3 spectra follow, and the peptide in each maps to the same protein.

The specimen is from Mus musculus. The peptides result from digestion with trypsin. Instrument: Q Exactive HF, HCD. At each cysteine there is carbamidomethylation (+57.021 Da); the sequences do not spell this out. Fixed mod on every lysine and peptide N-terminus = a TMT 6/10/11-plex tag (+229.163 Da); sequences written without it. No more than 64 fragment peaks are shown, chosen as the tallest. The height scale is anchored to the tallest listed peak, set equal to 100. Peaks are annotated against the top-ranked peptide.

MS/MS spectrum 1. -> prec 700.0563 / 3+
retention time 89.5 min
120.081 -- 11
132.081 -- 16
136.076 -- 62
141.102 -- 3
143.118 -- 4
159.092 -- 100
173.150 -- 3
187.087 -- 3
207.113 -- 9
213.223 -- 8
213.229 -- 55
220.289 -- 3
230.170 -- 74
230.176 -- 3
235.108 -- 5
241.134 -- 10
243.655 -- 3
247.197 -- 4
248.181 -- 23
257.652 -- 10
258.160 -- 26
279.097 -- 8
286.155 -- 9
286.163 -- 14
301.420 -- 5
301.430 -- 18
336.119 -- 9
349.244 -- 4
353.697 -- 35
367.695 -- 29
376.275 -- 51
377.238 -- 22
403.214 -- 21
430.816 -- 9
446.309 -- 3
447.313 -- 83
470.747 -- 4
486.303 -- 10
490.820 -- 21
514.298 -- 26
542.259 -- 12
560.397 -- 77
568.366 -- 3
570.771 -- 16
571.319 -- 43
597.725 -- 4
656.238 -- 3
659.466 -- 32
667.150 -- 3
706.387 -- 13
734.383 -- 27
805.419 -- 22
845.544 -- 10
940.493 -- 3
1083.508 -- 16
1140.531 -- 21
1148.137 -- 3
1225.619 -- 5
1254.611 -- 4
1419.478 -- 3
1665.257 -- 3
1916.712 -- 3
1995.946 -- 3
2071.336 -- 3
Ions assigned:
ion	m/z
y1	376.275
y2	447.313
y3	560.397
y4	659.466
y5	845.544
b1	377.238
b2	514.298
b2^2	257.652
b3	571.319
b3^2	286.163
b4	734.383
b4^2	367.695
b5	805.419
b5^2	403.214
b7	1083.508
b7^2	542.259
b8	1140.531
b8^2	570.771
a1	349.244
a2	486.303
a4	706.387
internal YA-28	207.113
internal YA	235.108
internal WV-28	258.160
internal YD	279.097
internal WV	286.155
internal YDG	336.119
F immonium	120.081
Y immonium	136.076
W immonium	159.092
cleaved tag	230.170
Match: FHGYAYDGIWVIAK, probability 99%

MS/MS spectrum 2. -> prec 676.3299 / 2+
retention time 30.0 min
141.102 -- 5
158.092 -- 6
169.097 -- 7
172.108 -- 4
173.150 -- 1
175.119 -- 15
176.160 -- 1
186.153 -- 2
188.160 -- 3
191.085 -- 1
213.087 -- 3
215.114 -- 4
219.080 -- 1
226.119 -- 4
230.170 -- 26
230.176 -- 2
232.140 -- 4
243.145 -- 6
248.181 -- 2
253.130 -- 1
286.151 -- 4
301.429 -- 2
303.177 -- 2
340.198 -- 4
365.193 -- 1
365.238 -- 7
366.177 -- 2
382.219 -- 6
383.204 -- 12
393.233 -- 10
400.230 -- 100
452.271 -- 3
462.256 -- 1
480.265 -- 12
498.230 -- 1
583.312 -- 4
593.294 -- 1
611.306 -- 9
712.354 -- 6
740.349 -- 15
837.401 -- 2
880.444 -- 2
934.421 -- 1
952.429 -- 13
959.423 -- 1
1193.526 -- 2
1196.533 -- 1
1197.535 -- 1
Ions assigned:
ion	m/z
y1	175.119
y2	232.140
y3	303.177
y4	400.230
y9	959.423
b1	393.233
b2	480.265
b3	611.306
b4	740.349
b5	837.401
b6	952.429
y1-17	158.092
y2-17	215.114
y3-17	286.151
y4-18	382.219
y4-17	383.204
y5-17	498.230
b2-18	462.256
b3-18	593.294
b6-18	934.421
a1	365.238
a2	452.271
a3	583.312
a4	712.354
internal PA-28	141.102
internal PA	169.097
internal SM-28	191.085
internal PD	213.087
internal SM	219.080
internal PAG	226.119
cleaved tag	230.170
Match: YSMEPDPAGR, probability 99%

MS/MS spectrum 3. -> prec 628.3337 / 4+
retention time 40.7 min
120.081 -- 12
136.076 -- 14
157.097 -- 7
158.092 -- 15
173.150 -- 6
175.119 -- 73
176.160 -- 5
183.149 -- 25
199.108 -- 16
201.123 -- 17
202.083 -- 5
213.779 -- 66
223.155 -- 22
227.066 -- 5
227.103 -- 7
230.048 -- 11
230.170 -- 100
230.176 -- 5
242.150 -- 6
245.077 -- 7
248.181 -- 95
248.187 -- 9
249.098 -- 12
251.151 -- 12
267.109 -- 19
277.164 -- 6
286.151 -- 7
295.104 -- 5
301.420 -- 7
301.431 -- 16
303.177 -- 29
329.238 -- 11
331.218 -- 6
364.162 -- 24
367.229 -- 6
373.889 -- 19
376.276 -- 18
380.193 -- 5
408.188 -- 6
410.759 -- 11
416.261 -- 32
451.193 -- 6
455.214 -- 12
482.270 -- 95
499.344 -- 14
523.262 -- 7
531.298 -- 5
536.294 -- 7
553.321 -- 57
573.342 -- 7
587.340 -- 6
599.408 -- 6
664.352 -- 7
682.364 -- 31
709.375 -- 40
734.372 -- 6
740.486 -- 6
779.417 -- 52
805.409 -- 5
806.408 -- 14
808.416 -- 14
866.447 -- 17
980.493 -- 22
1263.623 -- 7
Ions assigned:
ion	m/z
y1	175.119
y2	303.177
y3	416.261
y4	553.321
y4^2	277.164
y5	682.364
y6	779.417
y7	866.447
y8	980.493
b1	331.218
b4^2	482.270
b6^2	587.340
b8^2	709.375
y1-17	158.092
y2-17	286.151
y4-17	536.294
y5-18	664.352
internal PE-28	199.108
internal NS	202.083
internal HI-28	223.155
internal ED-18	227.066
internal PE	227.103
internal IQ	242.150
internal ED	245.077
internal EH-18	249.098
internal HI	251.151
internal EH	267.109
internal PEH	364.162
internal EHI	380.193
internal SPEH	451.193
internal DPIE	455.214
cleaved tag	230.170
Match: TCKDPIEDINSPEHIQR, probability 99%

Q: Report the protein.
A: Gamma-aminobutyric acid type B receptor subunit 2 (Gabbr2, Q80T41).

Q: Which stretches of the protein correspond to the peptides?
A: FHGYAYDGIWVIAK (353-366), YSMEPDPAGR (627-636), TCKDPIEDINSPEHIQR (873-889).

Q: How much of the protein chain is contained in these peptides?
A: 41 of 940 residues, which is 4%.